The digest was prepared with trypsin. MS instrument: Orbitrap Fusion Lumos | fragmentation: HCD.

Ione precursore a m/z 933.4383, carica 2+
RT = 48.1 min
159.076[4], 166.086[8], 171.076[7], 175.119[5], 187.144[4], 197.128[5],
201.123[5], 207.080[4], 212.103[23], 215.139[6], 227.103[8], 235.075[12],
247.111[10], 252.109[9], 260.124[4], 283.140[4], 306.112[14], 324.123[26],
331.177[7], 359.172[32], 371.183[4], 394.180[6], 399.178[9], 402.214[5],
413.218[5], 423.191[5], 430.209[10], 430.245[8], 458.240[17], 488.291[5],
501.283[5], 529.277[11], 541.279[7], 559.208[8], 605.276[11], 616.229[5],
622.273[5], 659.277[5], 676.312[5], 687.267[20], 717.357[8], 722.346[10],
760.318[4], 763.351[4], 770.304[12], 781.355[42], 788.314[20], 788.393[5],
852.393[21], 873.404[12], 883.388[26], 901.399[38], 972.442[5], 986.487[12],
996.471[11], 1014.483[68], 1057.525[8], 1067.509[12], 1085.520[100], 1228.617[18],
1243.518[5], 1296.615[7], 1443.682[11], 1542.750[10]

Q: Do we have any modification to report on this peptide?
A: Yes, it is modified: carbamidomethylation on C5 and oxidation on M16.

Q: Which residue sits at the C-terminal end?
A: That is alanine (A).

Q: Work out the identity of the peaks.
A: [(324.123, "y3 +M(+15.99)SA"), (423.191, "y4 +V"), (781.355, "y7 +PNF"), (852.393, "y8 +A"), (252.109, "b3 +GGH"), (399.178, "b4 +F"), (559.208, "b5 +C(+57.02)"), (616.229, "b6 +G"), (687.267, "b7 +A"), (788.314, "b8 +T"), (901.399, "b9 +L"), (1014.483, "b10 +I"), (1085.520, "b11 +A"), (1296.615, "b13 +PN"), (1443.682, "b14 +F"), (722.346, "b14^2"), (1542.750, "b15 +V"), (159.076, "y2-H2O"), (260.124, "y3-CH4SO"), (306.112, "y3-H2O"), (717.357, "y7-CH4SO"), (763.351, "y7-H2O"), (788.393, "y8-CH4SO"), (770.304, "b8-H2O"), (883.388, "b9-H2O"), (996.471, "b10-H2O"), (1067.509, "b11-H2O"), (371.183, "a4"), (760.318, "a8"), (873.404, "a9"), (986.487, "a10"), (1057.525, "a11"), (187.144, "internal TL-CO"), (197.128, "internal TL-H2O"), (207.080, "internal M(+15.99)S-CO"), (212.103, "internal PN"), (215.139, "internal TL"), (235.075, "internal M(+15.99)S"), (247.111, "internal VM(+15.99)"), (283.140, "internal APN"), (359.172, "internal PNF"), (394.180, "internal FVM(+15.99)"), (430.209, "internal APNF"), (458.240, "internal PNFV"), (605.276, "internal PNFVM(+15.99)")]

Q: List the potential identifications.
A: GGHFC(+57.02)GATLIAPNFVM(+15.99)SA [99%]

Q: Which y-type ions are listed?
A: y3, y4, y7 and y8.

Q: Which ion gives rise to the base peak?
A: The peak at m/z 1085.520 belongs to b11, i.e. the first 11 residues (GGHFCGATLIA), charge 1+.

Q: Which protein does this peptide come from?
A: Neutrophil elastase (ELANE, P08246), residues 51 to 68.